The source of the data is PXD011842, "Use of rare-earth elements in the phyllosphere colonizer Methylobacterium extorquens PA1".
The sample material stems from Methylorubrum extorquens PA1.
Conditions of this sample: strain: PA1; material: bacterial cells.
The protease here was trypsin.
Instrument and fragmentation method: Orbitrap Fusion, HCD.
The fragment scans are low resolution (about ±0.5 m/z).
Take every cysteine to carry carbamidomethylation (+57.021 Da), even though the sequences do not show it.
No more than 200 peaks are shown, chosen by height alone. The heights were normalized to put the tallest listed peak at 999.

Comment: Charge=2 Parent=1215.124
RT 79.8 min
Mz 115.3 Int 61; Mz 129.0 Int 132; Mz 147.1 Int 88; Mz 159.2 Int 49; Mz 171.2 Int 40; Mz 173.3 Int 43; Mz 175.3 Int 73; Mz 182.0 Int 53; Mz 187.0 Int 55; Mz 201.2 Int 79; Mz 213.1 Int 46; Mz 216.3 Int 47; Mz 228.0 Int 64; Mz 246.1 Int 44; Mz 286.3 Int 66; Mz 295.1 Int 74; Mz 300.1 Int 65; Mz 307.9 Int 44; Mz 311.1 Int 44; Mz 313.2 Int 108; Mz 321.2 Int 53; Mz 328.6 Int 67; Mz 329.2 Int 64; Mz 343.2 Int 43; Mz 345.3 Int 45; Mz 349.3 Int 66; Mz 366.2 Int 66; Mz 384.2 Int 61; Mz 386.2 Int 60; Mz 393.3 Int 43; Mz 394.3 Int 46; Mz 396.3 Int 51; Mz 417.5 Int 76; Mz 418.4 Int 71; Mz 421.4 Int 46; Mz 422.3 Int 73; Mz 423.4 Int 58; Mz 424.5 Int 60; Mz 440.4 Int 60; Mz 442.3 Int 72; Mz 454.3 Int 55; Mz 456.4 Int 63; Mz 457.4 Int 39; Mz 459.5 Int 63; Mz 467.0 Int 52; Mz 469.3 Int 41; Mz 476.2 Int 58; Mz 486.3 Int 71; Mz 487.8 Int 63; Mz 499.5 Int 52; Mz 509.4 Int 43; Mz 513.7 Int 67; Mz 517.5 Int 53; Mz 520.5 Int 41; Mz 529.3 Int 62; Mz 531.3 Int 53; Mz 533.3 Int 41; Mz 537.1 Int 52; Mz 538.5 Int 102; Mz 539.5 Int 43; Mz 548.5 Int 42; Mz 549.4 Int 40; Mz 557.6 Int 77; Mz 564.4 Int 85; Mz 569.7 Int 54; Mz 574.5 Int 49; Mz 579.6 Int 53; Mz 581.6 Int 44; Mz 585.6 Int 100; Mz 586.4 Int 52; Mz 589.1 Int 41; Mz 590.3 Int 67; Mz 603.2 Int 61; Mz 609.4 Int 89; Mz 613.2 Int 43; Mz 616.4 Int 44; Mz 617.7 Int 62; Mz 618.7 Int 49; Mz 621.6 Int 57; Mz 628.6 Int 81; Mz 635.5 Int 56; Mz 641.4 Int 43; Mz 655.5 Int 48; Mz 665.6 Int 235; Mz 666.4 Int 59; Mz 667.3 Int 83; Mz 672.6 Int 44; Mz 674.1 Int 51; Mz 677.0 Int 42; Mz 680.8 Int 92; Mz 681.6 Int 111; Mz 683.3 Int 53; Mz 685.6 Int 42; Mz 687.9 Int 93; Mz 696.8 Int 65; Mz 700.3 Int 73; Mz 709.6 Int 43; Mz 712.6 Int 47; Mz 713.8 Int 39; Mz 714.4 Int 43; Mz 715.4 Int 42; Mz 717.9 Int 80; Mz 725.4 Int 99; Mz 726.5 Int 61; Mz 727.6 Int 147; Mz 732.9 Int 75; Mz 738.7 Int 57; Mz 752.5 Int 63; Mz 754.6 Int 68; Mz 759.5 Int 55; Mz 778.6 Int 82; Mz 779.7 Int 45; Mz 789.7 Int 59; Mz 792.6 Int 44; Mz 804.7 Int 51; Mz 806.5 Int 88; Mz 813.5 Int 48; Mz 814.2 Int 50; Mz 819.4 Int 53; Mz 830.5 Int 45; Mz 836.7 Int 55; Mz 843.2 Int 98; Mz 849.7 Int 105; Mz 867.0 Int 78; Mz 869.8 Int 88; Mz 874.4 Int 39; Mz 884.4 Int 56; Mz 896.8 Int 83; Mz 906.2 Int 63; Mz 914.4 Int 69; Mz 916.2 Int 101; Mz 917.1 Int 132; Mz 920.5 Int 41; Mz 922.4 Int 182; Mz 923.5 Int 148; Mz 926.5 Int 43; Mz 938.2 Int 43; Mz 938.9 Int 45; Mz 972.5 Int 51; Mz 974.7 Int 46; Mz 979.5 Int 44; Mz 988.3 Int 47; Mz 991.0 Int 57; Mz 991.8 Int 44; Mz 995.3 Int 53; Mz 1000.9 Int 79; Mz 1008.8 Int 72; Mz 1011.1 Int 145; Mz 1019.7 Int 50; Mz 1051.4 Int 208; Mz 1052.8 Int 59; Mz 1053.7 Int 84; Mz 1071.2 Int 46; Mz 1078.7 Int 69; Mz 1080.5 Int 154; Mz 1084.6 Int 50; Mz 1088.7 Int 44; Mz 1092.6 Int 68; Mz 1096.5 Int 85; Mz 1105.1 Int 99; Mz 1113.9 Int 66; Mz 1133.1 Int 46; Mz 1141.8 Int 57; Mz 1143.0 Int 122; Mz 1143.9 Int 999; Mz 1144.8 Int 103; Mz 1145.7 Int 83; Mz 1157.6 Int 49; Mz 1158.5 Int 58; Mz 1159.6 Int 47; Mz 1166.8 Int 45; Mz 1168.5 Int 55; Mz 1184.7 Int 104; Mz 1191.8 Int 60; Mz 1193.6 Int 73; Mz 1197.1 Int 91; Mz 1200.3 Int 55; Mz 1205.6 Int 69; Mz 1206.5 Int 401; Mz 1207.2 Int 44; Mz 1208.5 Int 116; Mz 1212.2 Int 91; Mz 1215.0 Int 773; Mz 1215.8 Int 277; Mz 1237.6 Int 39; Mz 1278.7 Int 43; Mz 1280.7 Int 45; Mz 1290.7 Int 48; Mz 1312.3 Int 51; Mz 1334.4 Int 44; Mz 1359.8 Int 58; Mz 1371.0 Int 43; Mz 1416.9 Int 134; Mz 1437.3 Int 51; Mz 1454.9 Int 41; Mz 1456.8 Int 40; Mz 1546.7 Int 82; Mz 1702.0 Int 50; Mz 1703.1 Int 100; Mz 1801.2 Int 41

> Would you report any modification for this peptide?
No, none to report.

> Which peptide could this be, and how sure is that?
LQSLGSQVEAGPALNDALTFNQR
Match probability: 0.98

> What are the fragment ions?
175.3 = y_1, 417.5 = y_3, 564.4 = y_4, 665.6 = y_5, 778.6 = y_6, 849.7 = y_7, 1078.7 = y_9, 1191.8 = y_10, 1359.8 = y_12, 680.8 = y_12^2, 1416.9 = y_13, 1051.4 = y_20^2, 329.2 = b_3, 442.3 = b_4, 499.5 = b_5, 714.4 = b_7, 813.5 = b_8, 424.5 = b_4-H2O, 1052.8 = b_11-H2O, 1053.7 = b_11-NH3, 1206.5 = p-H2O^2, 666.4 = y_5 iso1, 779.7 = y_6 iso1

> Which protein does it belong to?
Flagellar biosynthesis regulator FlaF (flaF, A0AAX3WLD6), residues 33 to 55 (other genes whose proteins hold it: 1).